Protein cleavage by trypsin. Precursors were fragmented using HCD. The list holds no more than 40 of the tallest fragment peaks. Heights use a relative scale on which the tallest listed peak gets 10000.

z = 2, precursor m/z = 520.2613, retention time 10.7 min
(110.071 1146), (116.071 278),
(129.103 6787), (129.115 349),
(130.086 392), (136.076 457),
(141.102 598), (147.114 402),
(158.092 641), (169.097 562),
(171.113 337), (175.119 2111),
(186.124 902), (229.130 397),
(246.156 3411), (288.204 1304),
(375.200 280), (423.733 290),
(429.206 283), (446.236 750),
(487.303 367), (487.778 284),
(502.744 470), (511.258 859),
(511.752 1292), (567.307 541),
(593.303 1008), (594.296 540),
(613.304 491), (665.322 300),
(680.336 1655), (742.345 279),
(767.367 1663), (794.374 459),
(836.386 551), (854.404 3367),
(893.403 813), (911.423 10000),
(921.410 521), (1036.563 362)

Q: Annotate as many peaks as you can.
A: 175.119: y1; 246.156: y2; 375.200: y3; 446.236: y4; 593.303: y5; 680.336: y6; 767.367: y7; 854.404: y8; 911.423: y9; 186.124: b2; 594.296: b6; 665.322: b7; 794.374: b8; 158.092: y1-NH3; 229.130: y2-NH3; 836.386: y8-H2O; 893.403: y9-H2O; 169.097: b2-NH3; 429.206: b5-H2O; 511.258: precursor-H2O²⁺; 511.752: precursor-NH3²⁺; 129.115: immonium R

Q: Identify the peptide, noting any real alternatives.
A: KGSSSFAEAR 99%

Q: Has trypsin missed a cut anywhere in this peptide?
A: 1 left uncut: after K1.